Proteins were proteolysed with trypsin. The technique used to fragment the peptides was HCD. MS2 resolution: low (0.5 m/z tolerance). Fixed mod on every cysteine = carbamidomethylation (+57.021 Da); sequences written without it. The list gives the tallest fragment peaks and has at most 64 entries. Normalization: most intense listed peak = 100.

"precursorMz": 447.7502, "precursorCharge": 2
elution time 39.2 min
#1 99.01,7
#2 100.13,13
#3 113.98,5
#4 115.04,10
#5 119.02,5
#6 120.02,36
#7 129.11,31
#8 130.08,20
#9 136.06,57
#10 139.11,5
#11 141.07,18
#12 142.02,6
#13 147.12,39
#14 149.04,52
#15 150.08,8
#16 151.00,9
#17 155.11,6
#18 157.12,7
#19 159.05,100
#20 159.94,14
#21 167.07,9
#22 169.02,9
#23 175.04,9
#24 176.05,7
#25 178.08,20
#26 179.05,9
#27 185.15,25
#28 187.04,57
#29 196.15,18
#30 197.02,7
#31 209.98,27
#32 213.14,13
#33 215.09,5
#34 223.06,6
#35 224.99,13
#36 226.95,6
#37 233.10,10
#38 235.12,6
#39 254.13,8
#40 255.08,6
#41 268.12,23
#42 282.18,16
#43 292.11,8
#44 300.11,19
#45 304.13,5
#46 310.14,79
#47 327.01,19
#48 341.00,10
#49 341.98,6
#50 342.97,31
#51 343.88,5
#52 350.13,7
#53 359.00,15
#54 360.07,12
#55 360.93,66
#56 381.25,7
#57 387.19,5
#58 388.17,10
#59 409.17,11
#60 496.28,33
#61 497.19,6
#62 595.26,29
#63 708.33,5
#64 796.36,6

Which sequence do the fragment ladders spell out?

A neutral mass of 893.486 Da follows from the precursor at m/z 447.7502 with charge 2+.

y ladder from the C-terminus, baseline water + proton = 19.018:
y1 147.12: +128.10 = K/Q
y2 310.14: +163.02 = Y
y3 409.17: +99.03 = V
y4 496.28: +87.11 = S
y5 595.26: +98.98 = V
y6 708.33: +113.07 = L/I
Spacing between the final y ion and MH+: 186.16 = a gap (could be W, or A + D, or E + G, or S + V, in either order)

Stepping through the b ions from the N-terminus, beginning from a proton (1.007):
b? 187.04: +186.03 = a gap (could be W, or A + D, or E + G, or S + V, in either order)
b? 300.11: +113.07 = L/I

Result: <186.03>LVSVY(K/Q), incomplete where a mass is shown. Each L may be isoleucine.

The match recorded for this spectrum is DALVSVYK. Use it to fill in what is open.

DA accounts for the 186.03 gap (calc. 186.064).
Total: 893.486 Da calculated, 893.486 Da from the precursor.

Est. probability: 0.99
Fragment ions:
m/z 147.12: y1
m/z 310.14: y2
m/z 409.17: y3
m/z 496.28: y4
m/z 595.26: y5
m/z 708.33: y6
m/z 187.04: b2
m/z 300.11: b3
m/z 129.11: y1-H2O
m/z 292.11: y2-H2O
m/z 169.02: b2-H2O
m/z 282.18: b3-H2O
m/z 159.05: a2
m/z 136.06: immonium Y
m/z 497.19: y4 iso1